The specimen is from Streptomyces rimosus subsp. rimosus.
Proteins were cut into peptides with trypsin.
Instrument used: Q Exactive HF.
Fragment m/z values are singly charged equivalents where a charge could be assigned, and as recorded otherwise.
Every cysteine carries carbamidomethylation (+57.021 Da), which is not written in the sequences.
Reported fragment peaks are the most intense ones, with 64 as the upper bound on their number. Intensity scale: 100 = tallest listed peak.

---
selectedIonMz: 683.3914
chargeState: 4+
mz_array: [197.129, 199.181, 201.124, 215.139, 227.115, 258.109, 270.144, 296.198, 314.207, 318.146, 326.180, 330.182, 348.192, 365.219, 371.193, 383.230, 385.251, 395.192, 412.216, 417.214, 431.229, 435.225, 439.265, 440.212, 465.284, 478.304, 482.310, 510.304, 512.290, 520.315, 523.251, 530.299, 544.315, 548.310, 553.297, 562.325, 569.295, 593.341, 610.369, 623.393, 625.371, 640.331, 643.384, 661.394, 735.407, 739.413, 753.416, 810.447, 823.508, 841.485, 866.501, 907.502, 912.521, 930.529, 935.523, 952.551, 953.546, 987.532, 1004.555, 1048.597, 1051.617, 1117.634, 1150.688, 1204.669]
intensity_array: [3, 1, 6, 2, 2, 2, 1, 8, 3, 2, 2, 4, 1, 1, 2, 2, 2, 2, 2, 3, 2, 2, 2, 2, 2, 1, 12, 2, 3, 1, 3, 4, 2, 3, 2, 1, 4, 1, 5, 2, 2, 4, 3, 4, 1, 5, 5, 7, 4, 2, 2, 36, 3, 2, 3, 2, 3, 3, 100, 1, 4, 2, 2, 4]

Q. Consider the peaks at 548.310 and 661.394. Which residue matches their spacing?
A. The step is 113.084; leucine or isoleucine (L/I) has residue mass 113.084 and matches it.

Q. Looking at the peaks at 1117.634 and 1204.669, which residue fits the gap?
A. The spacing of 87.035 matches serine (S), whose residue mass is 87.032.

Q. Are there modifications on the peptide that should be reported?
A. No.

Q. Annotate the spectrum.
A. 482.310 [y4], 610.369 [y5], 739.413 [y6], 810.447 [y7], 907.502 [y8], 1004.555 [y9], 1117.634 [y10], 1204.669 [y11], 201.124 [b2], 348.192 [b3], 435.225 [b4], 548.310 [b5], 661.394 [b6], 930.529 [b9], 465.284 [y4-NH3], 593.341 [y5-NH3], 987.532 [y9-NH3], 330.182 [b3-H2O], 417.214 [b4-H2O], 530.299 [b5-H2O], 643.384 [b6-H2O], 841.485 [b8-H2O], 912.521 [b9-H2O], 520.315 [a5], 258.109 [internal EQ], 270.144 [internal PTA], 296.198 [internal SIL-H2O], 314.207 [internal SIL], 371.193 [internal ALGE], 383.230 [internal LPTA], 395.192 [internal PPAE], 523.251 [internal PPAEQ], 569.295 [internal PTALGE]

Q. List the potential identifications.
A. VTFSILPTALGEALLSLPPAEQPPLR (confident, 99%)

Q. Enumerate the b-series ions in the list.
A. b2, b3, b4, b5, b6 and b9.

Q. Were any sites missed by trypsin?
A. Missed sites: 0.

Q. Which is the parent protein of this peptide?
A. Linear gramicidin synthase subunit B (lgrB1, A0ABY3YSQ8), residues 1686 to 1711.